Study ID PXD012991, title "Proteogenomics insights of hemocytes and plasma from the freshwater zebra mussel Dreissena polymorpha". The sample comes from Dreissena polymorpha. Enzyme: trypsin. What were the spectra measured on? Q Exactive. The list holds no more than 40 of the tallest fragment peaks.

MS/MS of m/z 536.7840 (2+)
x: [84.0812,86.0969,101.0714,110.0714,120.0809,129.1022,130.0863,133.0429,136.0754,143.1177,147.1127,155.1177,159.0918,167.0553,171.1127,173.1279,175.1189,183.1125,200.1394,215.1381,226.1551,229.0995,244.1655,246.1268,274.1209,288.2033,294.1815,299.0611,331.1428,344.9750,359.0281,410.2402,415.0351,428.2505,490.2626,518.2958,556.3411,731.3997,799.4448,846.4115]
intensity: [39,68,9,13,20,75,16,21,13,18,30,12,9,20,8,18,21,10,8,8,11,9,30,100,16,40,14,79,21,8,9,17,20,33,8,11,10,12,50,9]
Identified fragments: 147.1127: y1, 244.1655: y2, 428.2505: y4, 556.3411: y5, 799.4448: y7, 274.1209: b2, 331.1428: b3, 129.1022: y1-H2O, 130.0863: y1-NH3, 226.1551: y2-H2O, 410.2402: y4-H2O, 133.0429: a1, 246.1268: a2, 143.1177: LG-CO internal, 171.1127: LG internal, 84.0812: immonium K-NH3, 86.0969: immonium L/I, 159.0918: immonium W
Best hit: C[Carbamidomethyl]LGWKPSPK
Estimated confidence: 0.99
Modifications: carbamidomethylation on C1
Monoisotopic mass: 1071.5535 Da
Error: -0.1 ppm
Bond coverage: 6 of 8
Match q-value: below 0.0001
Protein: long-chain-fatty-acid--CoA ligase (DPMN_041282, A0A9D4CYI0)
Neutral mass: 1071.553 Da